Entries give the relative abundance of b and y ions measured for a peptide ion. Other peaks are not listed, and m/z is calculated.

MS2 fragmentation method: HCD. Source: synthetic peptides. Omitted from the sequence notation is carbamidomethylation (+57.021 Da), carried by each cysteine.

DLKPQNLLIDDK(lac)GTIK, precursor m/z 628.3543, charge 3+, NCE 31
147.113 [49] (y1)
229.118 [23] (b2)
260.197 [10] (y2)
291.666 [1] (b5 2+)
309.695 [2] (y5 2+)
348.687 [21] (b6 2+)
357.213 [12] (b3)
361.245 [10] (y3)
367.208 [5] (y6 2+)
405.229 [18] (b7 2+)
418.266 [18] (y4)
461.771 [4] (b8 2+)
481.264 [9] (y8 2+)
518.313 [1] (b9 2+)
582.325 [20] (b5)
618.382 [29] (y5)
696.367 [68] (b6)
715.398 [1] (y12 2+)
733.398 [18] (b12 2+)
733.409 [18] (y6)
809.452 [41] (b7)
827.972 [6] (y14 2+)
848.436 [84] (y7)
868.975 [1] (b15 2+)
922.536 [20] (b8)
961.520 [100] (y8)
1035.620 [1] (b9)
1074.604 [28] (y9)
1301.731 [1] (y11)
1429.790 [1] (y12)

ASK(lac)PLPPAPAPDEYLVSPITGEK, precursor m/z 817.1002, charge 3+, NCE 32
147.113 [42] (y1)
180.100 [1] (b3 2+)
276.155 [15] (y2)
333.177 [19] (y3)
333.695 [5] (b6 2+)
359.193 [46] (b3)
366.200 [6] (y7 2+)
382.221 [2] (b7 2+)
417.740 [1] (b8 2+)
456.245 [23] (b4)
472.277 [5] (y9 2+)
569.329 [47] (b5)
644.361 [63] (y6)
672.346 [14] (b13 2+)
724.369 [17] (y13 2+)
731.393 [100] (y7)
763.435 [3] (b7)
808.414 [18] (y15 2+)
810.419 [2] (b15 2+)
830.462 [76] (y8)
834.472 [53] (b8)
859.954 [4] (b16 2+)
892.459 [6] (y17 2+)
931.525 [3] (b9)
940.986 [87] (y18 2+)
943.546 [36] (y9)
997.528 [2] (y19 2+)
1002.562 [14] (b10)
1106.609 [18] (y10)
1235.652 [6] (y11)
1343.684 [10] (b13)
1350.679 [9] (y12)
1447.731 [11] (y13)
1518.769 [6] (y14)
1615.821 [4] (y15)

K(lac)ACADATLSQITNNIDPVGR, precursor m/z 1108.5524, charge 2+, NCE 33
175.119 [9] (y1)
232.140 [11] (y2)
272.160 [14] (b2)
331.209 [2] (y3)
428.262 [100] (y4)
543.289 [14] (y5)
656.373 [4] (y6)
689.292 [1] (b6)
770.416 [6] (y7)
884.458 [10] (y8)
985.506 [30] (y9)
1098.590 [16] (y10)
1226.649 [12] (y11)
1313.681 [43] (y12)
1426.765 [23] (y13)
1527.812 [19] (y14)
1598.850 [13] (y15)
1713.877 [10] (y16)
1784.914 [6] (y17)
1984.964 [1] (b18)

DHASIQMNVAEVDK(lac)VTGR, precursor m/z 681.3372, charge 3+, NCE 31
127.050 [2] (b2 2+)
175.119 [68] (y1)
232.140 [58] (y2)
253.093 [27] (b2)
262.627 [1] (b5 2+)
316.690 [1] (y5 2+)
324.130 [20] (b3)
326.656 [13] (b6 2+)
333.188 [67] (y3)
374.203 [3] (y6 2+)
392.176 [12] (b7 2+)
411.162 [14] (b4)
423.738 [13] (y7 2+)
432.257 [51] (y4)
449.198 [22] (b8 2+)
488.259 [2] (y8 2+)
498.732 [25] (b9 2+)
524.246 [41] (b5)
573.312 [1] (y10 2+)
632.373 [55] (y5)
652.305 [100] (b6)
747.400 [93] (y6)
783.345 [37] (b7)
816.425 [1] (y14 2+)
846.468 [63] (y7)
895.459 [1] (y16 2+)
897.388 [57] (b8)
934.446 [2] (b17 2+)
975.511 [70] (y8)
996.457 [6] (b9)
1046.548 [74] (y9)
1067.494 [3] (b10)
1145.616 [11] (y10)
1196.536 [6] (b11)
1259.659 [1] (y11)
1295.605 [3] (b12)

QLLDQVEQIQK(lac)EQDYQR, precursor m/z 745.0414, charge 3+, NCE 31
175.119 [82] (y1)
242.150 [43] (b2)
303.178 [22] (y2)
466.241 [41] (y3)
470.261 [32] (b4)
519.746 [10] (y7 2+)
581.268 [92] (y4)
583.775 [3] (y8 2+)
598.320 [21] (b5)
697.388 [17] (b6)
698.378 [11] (b11 2+)
709.326 [100] (y5)
826.430 [28] (b7)
838.369 [80] (y6)
939.945 [13] (y14 2+)
954.489 [27] (b8)
1038.485 [73] (y7)
1067.573 [15] (b9)
1166.544 [54] (y8)
1279.628 [12] (y9)
1395.748 [2] (b11)
1524.790 [3] (b12)

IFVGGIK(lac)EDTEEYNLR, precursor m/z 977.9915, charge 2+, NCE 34
175.119 [75] (y1)
261.160 [100] (b2)
288.203 [30] (y2)
402.246 [12] (y3)
474.271 [12] (b5)
565.309 [18] (y4)
694.352 [20] (y5)
823.394 [12] (y6)
924.442 [46] (y7)
1039.469 [29] (y8)
1168.512 [54] (y9)
1368.628 [58] (y10)
1538.733 [10] (y12)
1595.755 [18] (y13)

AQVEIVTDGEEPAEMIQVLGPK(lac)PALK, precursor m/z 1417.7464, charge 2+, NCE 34
147.113 [4] (y1)
200.103 [72] (b2)
260.197 [11] (y2)
299.171 [53] (b3)
331.234 [6] (y3)
428.214 [74] (b4)
428.287 [100] (y4)
541.298 [35] (b5)
640.366 [12] (b6)
725.456 [36] (y6)
782.477 [96] (y7)
895.561 [42] (y8)
994.630 [26] (y9)
1122.688 [20] (y10)
1235.772 [9] (y11)
1366.813 [8] (y12)
1495.855 [10] (y13)
1663.945 [34] (y15)
1792.988 [12] (y16)

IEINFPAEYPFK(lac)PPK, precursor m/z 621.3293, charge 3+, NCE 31
147.113 [17] (y1)
171.113 [3] (y3 2+)
243.134 [61] (b2)
244.166 [17] (y2)
341.218 [71] (y3)
344.705 [8] (y5 2+)
356.218 [1] (b3)
393.231 [49] (y6 2+)
470.261 [5] (b4)
541.334 [30] (y4)
617.329 [19] (b5)
688.403 [13] (y5)
714.382 [3] (b6)
785.456 [100] (y6)
858.438 [3] (b14 2+)
1077.562 [5] (y8)
1245.651 [6] (y10)
1321.646 [1] (b11)

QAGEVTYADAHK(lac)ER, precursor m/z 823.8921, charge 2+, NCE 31
175.119 [26] (y1)
200.103 [41] (b2)
257.124 [10] (b3)
304.162 [16] (y2)
386.167 [36] (b4)
449.723 [4] (y7 2+)
485.235 [11] (b5)
504.278 [23] (y3)
531.254 [13] (y8 2+)
572.257 [1] (b11 2+)
581.778 [16] (y9 2+)
586.283 [3] (b6)
631.312 [10] (y10 2+)
641.337 [26] (y4)
695.833 [1] (y11 2+)
712.374 [69] (y5)
724.344 [9] (y12 2+)
749.346 [1] (b7)
759.863 [5] (y13 2+)
820.384 [1] (b8)
827.401 [47] (y6)
898.438 [60] (y7)
935.411 [1] (b9)
1006.448 [1] (b10)
1061.501 [60] (y8)
1143.506 [1] (b11)
1162.549 [100] (y9)
1261.617 [29] (y10)
1390.660 [5] (y11)
1447.681 [22] (y12)
1472.665 [1] (b13)
1518.718 [2] (y13)

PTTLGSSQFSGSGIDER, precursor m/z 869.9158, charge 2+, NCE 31
175.119 [100] (y1)
199.108 [33] (b2)
304.162 [55] (y2)
419.188 [21] (y3)
470.261 [10] (b5)
557.293 [10] (b6)
589.294 [26] (y5)
733.348 [32] (y7)
820.380 [33] (y8)
919.452 [5] (b9)
967.448 [21] (y9)
1006.484 [3] (b10)
1095.506 [2] (y10)
1150.537 [17] (b12)
1182.539 [19] (y11)
1269.571 [33] (y12)
1320.643 [4] (b14)
1326.592 [60] (y13)
1435.670 [3] (b15)
1439.676 [8] (y14)
1540.724 [1] (y15)

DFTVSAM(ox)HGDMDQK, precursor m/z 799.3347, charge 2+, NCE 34
147.113 [48] (y1)
263.103 [100] (b2)
275.171 [46] (y2)
364.150 [99] (b3)
390.198 [11] (y3)
521.239 [13] (y4)
568.229 [22] (y10 2+)
617.763 [10] (y11 2+)
636.266 [11] (y5)
693.287 [28] (y6)
830.346 [22] (y7)
977.382 [21] (y8)
1048.419 [24] (y9)
1135.451 [86] (y10)
1234.519 [17] (y11)
1323.498 [11] (b12)
1335.567 [13] (y12)